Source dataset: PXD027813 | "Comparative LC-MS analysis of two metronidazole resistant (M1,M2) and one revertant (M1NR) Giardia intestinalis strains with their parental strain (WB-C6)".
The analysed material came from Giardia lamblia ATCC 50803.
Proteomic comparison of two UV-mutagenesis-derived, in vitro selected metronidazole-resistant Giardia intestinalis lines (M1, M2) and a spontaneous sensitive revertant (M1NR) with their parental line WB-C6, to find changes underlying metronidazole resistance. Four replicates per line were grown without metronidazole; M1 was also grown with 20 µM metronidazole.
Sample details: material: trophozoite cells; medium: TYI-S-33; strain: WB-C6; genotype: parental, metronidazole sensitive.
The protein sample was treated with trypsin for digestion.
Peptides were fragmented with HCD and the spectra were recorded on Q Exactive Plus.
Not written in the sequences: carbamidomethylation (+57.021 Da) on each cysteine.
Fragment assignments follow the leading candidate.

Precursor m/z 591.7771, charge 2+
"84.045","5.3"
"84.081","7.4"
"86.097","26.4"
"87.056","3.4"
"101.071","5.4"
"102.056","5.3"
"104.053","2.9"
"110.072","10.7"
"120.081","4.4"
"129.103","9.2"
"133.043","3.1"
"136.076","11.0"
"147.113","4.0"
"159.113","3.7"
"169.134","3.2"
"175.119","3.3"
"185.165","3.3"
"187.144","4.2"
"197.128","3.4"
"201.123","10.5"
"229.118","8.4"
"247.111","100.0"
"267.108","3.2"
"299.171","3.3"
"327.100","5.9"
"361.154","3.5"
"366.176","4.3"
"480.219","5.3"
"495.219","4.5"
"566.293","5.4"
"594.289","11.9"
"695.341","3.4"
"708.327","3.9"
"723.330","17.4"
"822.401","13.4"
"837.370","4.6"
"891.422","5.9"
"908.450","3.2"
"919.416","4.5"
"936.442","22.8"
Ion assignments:
247.111  y2
361.154  y3
229.118  b2
594.289  b5
723.330  b6
822.401  b7
936.442  b8
919.416  b8-NH3
201.123  a2
566.293  a5
695.341  a6
908.450  a8
267.108  HE internal
366.176  DLH internal
480.219  HEVN internal
495.219  EDLH internal
84.045  imm E-H2O
86.097  imm L/I
87.056  imm N
102.056  imm E
104.053  imm M
110.072  imm H
Best match: VEDLHEVNPM (confidence 99%)
Modifications: none; Elemental formula: C50H79N13O18S; Calculated monoisotopic mass: 1181.5387 Da; Explained intensity: 76%; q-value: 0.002; Peptide ends: one end was not made by the enzyme